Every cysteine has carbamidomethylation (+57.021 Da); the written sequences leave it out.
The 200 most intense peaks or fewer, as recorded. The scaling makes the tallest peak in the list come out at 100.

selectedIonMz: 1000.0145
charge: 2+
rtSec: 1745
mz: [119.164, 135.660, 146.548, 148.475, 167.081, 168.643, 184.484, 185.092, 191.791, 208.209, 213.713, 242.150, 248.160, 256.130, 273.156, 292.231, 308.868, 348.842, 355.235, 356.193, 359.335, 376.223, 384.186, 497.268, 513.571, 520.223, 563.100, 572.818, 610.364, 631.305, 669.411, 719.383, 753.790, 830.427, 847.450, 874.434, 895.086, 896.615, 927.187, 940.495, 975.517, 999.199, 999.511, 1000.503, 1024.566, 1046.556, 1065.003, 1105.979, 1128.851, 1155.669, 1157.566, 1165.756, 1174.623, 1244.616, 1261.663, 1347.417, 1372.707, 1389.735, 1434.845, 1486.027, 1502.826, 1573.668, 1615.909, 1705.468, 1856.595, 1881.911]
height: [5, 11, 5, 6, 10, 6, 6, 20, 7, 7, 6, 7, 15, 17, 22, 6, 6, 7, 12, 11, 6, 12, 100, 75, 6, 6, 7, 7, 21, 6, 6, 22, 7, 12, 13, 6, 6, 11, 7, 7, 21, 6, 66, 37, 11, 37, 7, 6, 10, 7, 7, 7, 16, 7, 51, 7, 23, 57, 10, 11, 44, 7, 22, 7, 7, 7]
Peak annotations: y2 +TK 248.160; y3 +Q 376.223; y12++ 631.305; b2 +[Acetyl]-AA 185.092; b3 +A 256.130; b4 +Q 384.186; b5 +L 497.268; b6 +L 610.364; y11-NH3 1157.566; b2-H2O 167.081; a4 356.193; int. QLL 355.235
Candidate sequences:
* [Acetyl]-AAAQLLQSQAQQSGAQQTK 0.90
Molecular formula: C82H139N27O31; Monoisotopic mass: 1998.0130 Da; Precursor mass error: +0.7 ppm; Intensity explained: 30%; Bonds covered: 8 of 18; Protein: Septin-11 (SEPTIN11, Q9NVA2); Location: 400-418; Taxon: Homo sapiens; Residues the ladder does not order: A1-A2, S8-Q16, T18-K19

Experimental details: Sampled organism(s): Homo sapiens. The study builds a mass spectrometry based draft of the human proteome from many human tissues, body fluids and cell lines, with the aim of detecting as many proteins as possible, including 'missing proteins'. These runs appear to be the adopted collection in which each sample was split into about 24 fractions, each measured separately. Proteins were digested with trypsin. Precursor fragmentation: HCD.